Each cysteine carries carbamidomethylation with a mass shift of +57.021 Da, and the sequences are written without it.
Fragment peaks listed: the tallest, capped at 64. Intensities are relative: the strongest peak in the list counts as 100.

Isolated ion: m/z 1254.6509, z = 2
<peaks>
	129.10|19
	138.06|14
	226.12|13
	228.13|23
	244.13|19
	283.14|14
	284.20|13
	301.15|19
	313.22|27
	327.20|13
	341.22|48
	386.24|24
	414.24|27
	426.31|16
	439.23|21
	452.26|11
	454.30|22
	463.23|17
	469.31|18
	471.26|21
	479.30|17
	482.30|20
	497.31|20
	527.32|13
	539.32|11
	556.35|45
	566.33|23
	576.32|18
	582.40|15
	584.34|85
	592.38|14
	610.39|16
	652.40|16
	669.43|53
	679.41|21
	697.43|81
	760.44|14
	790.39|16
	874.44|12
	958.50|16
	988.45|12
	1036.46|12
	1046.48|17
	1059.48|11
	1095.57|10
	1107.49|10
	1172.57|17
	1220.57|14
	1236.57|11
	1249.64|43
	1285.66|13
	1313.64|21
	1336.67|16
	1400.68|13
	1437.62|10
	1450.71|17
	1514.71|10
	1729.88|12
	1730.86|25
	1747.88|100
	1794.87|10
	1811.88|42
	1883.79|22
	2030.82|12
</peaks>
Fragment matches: {"463.23": "y4+", "576.32": "y5+", "760.44": "y7+", "1313.64": "y12+", "1514.71": "y14+", "1811.88": "y17+", "244.13": "b2+", "301.15": "b3+", "414.24": "b4+", "471.26": "b5+", "584.34": "b6+", "697.43": "b7+", "129.10": "y1-H2O+", "958.50": "y9-CH4SO+", "1249.64": "y12-CH4SO+", "1336.67": "y13-CH4SO+", "1450.71": "y14-CH4SO+", "1747.88": "y17-CH4SO+", "1794.87": "y17-NH3+", "1095.57": "y21-H2O++", "226.12": "b2-H2O+", "283.14": "b3-H2O+", "566.33": "b6-H2O+", "679.41": "b7-H2O+", "1730.86": "b17-H2O+", "386.24": "a4+", "556.35": "a6+", "669.43": "a7+", "228.13": "int GIG", "284.20": "int IGL", "341.22": "int ILN"}
Candidates:
* DKGIGLIPTVNSPGHM[Oxidation]DAILNAMK (0.98)
Modifications: oxidation on M16
Formula: C108H182N30O34S2
Precursor error: -0.1 ppm
Bonds covered: 11 of 23
Measured neutral mass: 2507.287 Da
Order not fixed by the main ion series: D1-K2, P8-V10, N11-S12, P13-D17, A18-I19, N21-K24

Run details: The peptides come from proteins digested with trypsin. The spectra come from Orbitrap Fusion Lumos, and fragmentation was by HCD.